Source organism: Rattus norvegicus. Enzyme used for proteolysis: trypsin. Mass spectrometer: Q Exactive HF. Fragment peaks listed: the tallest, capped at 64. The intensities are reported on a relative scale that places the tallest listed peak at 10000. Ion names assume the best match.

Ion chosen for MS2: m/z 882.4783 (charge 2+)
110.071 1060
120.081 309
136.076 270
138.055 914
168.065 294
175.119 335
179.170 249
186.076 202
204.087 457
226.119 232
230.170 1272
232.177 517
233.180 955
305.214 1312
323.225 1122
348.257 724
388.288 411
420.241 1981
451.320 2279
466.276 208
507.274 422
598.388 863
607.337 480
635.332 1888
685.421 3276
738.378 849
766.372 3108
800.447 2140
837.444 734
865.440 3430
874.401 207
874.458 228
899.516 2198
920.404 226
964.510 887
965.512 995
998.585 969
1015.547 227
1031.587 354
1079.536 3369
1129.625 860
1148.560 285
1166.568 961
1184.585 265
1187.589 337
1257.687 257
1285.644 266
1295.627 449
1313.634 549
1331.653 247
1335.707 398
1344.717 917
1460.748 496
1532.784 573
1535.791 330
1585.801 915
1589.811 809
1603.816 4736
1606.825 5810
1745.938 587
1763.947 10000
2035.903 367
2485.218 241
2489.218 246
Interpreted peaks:
  451.32 y1 +K(+304.21)
  598.39 y2 +F
  685.42 y3 +S
  800.45 y4 +D
  899.52 y5 +V
  998.59 y6 +V
  1129.63 y7 +M
  1257.69 y8 +Q
  1344.72 y9 +S
  420.24 b1 +(+304.21)-D
  507.27 b2 +S
  635.33 b3 +Q
  766.37 b4 +M
  865.44 b5 +V
  964.51 b6 +V
  1079.54 b7 +D
  1166.57 b8 +S
  1313.63 b9 +F
  1148.56 b8-H2O
  1295.63 b9-H2O
  607.34 a3
  738.38 a4
  837.44 a5
  1285.64 a9
  1763.95 prec
  120.08 imm(F)
  305.21 cleaved tag
  965.51 b6 iso1
Match: (+304.21)-DSQMVVDSFK(+304.21) [99%]
PTMs: a TMTpro tag on the N-terminus and a TMTpro tag on K10
Elemental formula: C65[13C]14H128N14[15N]4O24S
Precursor mass error: -0.0 ppm
Matched intensity: 63%
Backbone bonds with an ion: 9 of 9
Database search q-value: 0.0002